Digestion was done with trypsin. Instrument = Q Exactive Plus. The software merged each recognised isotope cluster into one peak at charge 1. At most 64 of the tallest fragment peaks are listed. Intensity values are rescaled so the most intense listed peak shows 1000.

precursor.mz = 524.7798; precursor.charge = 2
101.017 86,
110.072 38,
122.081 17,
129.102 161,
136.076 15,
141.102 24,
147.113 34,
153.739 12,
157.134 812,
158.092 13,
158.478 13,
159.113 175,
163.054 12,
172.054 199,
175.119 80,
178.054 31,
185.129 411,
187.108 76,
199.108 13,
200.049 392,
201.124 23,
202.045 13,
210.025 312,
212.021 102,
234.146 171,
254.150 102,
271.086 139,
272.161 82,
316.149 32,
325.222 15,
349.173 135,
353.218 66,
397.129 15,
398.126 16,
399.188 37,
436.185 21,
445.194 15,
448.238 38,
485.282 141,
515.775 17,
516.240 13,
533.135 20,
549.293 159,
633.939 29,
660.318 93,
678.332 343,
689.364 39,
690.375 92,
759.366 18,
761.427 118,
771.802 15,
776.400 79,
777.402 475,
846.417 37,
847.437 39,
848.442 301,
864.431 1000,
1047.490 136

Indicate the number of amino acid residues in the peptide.
The peptide has 10 residues.

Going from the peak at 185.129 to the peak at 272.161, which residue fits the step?
The distance between the peaks is 87.032, which fits the residue mass of serine (S), 87.032.

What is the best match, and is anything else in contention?
1. ALSVETVDSK, probability 99%

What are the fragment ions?
129.10 [y1-18] | 147.11 [y1] | 157.13 [a2] | 159.11 [internal SV-28] | 185.13 [b2] | 187.11 [internal SV] | 201.12 [internal LS] | 234.15 [y2] | 254.15 [b3-18] | 272.16 [b3] | 316.15 [internal SVE] | 349.17 [y3] | 353.22 [b4-18] | 445.19 [internal ETVD] | 448.24 [y4] | 515.78 [precursor-18(2+)] | 549.29 [y5] | 660.32 [y6-18] | 678.33 [y6] | 777.40 [y7] | 846.42 [y8-18] | 864.43 [y8]

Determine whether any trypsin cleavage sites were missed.
No missed cleavages.

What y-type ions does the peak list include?
y1, y2, y3, y4, y5, y6, y7 and y8.